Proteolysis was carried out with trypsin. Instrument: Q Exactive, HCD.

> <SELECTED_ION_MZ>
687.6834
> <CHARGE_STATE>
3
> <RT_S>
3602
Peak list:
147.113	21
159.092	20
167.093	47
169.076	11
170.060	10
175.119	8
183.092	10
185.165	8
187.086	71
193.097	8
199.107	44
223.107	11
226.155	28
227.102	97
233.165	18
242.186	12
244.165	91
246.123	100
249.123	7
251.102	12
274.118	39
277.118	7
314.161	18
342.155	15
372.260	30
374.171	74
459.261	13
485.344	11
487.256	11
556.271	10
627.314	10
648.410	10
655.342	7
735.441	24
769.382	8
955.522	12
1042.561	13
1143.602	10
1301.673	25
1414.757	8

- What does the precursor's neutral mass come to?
  It comes to 2060.028 Da, via (m/z − 1.00728) × 3.

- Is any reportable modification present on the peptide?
  No reportable modification.

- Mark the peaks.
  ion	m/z
y1 +K	147.113
y2 +P	244.165
y3 +K	372.260
y4 +I	485.344
y5 +Y	648.410
y6 +S	735.441
y8 +GY	955.522
y9 +S	1042.561
y10 +T	1143.602
y12 +GT	1301.673
y13 +I	1414.757
b2 +SW	274.118
y2-18	226.155
a2	246.123
internal PE-28	199.107
internal YS-28	223.107
internal PE	227.102
internal IK	242.186
internal EF-28	249.123
internal YS	251.102
internal EF	277.118
internal PEF	374.171
internal PEFI	487.256
immonium W	159.092

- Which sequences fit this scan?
  SWPEFIGTTSGYSYIKPK (confident, 99%)

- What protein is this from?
  Thiosulfate sulfurtransferase YnjE (ynjE, P78067), residues 315 to 332.

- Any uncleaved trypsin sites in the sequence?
  No missed sites.